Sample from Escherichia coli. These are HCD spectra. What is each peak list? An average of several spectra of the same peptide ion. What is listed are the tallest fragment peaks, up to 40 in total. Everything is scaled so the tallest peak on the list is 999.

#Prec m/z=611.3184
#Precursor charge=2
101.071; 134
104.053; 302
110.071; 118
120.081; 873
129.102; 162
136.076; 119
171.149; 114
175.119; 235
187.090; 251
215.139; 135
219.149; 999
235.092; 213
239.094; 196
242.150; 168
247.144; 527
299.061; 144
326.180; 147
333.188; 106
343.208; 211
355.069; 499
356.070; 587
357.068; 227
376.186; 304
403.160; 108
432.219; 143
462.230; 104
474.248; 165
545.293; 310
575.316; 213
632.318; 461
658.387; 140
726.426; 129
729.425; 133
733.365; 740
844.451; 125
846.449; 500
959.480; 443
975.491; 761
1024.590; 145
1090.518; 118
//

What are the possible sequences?
FVELTSAMPAR
Assignment confidence: 0.99
Close rivals: none found

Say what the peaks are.
104.053 Imm-M; 120.081 Imm-F; 175.119 y1; 215.139 LT internal; 219.149 a2; 247.144 b2; 326.180 y3-NH3; 343.208 y3; 376.186 b3; 474.248 y4; 632.318 y6; 733.365 y7; 846.449 y8; 975.491 y9